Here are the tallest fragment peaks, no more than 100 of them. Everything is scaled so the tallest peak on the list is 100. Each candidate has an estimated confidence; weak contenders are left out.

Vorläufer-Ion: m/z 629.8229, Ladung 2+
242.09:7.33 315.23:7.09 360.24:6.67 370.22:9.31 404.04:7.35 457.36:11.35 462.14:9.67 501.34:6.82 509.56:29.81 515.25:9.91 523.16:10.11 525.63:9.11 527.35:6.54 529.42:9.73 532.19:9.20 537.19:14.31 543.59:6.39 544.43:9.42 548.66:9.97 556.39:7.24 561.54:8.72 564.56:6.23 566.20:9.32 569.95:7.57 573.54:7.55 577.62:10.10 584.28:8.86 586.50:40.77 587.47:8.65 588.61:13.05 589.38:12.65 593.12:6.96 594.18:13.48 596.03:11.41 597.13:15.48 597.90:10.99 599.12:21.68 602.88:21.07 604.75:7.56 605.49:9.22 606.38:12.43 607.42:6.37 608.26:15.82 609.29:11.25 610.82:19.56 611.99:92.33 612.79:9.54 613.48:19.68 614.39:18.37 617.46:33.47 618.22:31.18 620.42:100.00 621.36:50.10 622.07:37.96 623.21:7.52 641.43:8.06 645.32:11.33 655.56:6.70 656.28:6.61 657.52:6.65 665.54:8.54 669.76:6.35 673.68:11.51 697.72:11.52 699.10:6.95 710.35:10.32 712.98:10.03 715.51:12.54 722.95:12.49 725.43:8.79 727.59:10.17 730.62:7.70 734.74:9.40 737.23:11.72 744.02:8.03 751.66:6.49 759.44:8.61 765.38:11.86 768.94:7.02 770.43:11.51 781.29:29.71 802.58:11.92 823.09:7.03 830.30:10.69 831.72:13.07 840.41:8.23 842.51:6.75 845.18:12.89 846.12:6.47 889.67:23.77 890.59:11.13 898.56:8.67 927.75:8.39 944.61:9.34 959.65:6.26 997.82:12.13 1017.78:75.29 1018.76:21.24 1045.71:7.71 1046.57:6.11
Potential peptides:
#1 LQQSSEGPVASR: 0.99
Error: -0.1 ppm
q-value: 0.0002
Protein match: Membrane protein of ER body-like protein (SELMODRAFT_439555, D8R5X8)
Location: 419-430
Observed mass: 1257.631 Da
Residues whose order the peaks leave open: P8-A10, S11-R12
Identified fragments:
| m/z | ion |
|---|---|
| 620.42 | p-H2O(2+) |
| 1017.78 | y10 |
| 586.50 | y6 |
| 509.56 | y10(2+) |
| 889.67 | y9 |
| 1018.76 | y10 iso1 |
| 715.51 | y7 |
| 997.82 | b10 |
| 802.58 | y8 |
| 673.68 | b6 |
| 457.36 | b4 |
| 890.59 | y9 iso1 |
| 529.42 | y5 |
| 544.43 | b5 |
| 370.22 | b3 |
| 587.47 | y6 iso1 |
| 730.62 | b7 |
| 573.54 | y11(2+) |
| 655.56 | b6-H2O |
| 527.35 | b5-NH3 |

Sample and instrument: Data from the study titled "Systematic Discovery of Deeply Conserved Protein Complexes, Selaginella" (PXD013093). The sample analysed here came from Selaginella moellendorffii. Experimental condition: run type: fraction series; material: green tissue; extract: native protein extract, size exclusion chromatography; fraction: SEC fraction 03. The protease used was trypsin. Acquired on Orbitrap Fusion Lumos. MS2 resolution: low (0.5 m/z tolerance).